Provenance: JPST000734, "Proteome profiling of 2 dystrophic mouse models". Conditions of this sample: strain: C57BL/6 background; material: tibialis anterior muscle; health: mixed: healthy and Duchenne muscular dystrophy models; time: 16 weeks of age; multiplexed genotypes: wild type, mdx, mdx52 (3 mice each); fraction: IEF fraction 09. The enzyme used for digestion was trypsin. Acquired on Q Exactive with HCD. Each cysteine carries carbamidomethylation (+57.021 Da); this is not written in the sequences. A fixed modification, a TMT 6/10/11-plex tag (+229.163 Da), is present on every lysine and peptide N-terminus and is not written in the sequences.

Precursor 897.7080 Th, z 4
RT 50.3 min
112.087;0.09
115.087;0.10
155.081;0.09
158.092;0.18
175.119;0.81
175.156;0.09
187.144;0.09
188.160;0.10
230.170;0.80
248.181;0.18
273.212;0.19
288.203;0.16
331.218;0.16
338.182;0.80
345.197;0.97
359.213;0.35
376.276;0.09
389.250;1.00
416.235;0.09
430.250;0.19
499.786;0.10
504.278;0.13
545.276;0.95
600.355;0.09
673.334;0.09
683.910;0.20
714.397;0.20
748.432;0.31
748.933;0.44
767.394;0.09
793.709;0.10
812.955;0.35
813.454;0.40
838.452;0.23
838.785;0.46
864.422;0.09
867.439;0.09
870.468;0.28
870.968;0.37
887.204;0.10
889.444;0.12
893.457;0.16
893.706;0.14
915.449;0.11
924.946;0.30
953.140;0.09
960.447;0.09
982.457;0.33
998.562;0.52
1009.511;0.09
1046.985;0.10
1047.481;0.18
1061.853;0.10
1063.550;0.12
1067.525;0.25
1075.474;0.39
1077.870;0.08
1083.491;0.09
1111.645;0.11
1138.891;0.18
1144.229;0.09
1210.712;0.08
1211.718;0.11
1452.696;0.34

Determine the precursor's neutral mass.
The value is 3586.803 Da, the product of (m/z − 1.00728) and 4.

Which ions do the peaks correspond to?
y1 175.119, y2 288.203, y3 389.250, y4 504.278, y9 998.562, y9++ 499.786, y10 1111.645, y11 1210.712, y12++ 683.910, y13++ 748.432, y14++ 812.955, y15++ 870.468, y20+++ 838.452, b1 359.213, b2 430.250, b3 545.276, b4 673.334, b7 960.447, b8 1075.474, b10++ 767.394, b12++ 867.439, b13++ 924.946, b14++ 982.457, b15++ 1046.985, b21+++ 915.449, b22+++ 953.140, y1-NH3 158.092, a1 331.218, a8 1047.481, precursor-NH3++++ 893.457, int. PG 155.081, imm. R-NH3 112.087, intact tag 230.170, y13++ M+1 748.933, y14++ M+1 813.454, y20+++ M+1 838.785, y15++ M+1 870.968, precursor-NH3++++ M+1 893.706, y11 M+1 1211.718

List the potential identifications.
EAN(+0.98)QGTEDTKAEDDEERVLPGILNDTLR
ID confidence: 99%
Not ruled out: none close

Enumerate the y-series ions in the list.
y1, y2, y3, y4, y9, y10, y11, y12, y13, y14, y15 and y20.

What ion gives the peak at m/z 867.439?
m/z 867.439 is b12++: the first 12 residues (EANQGTEDTKAE), charge 2+.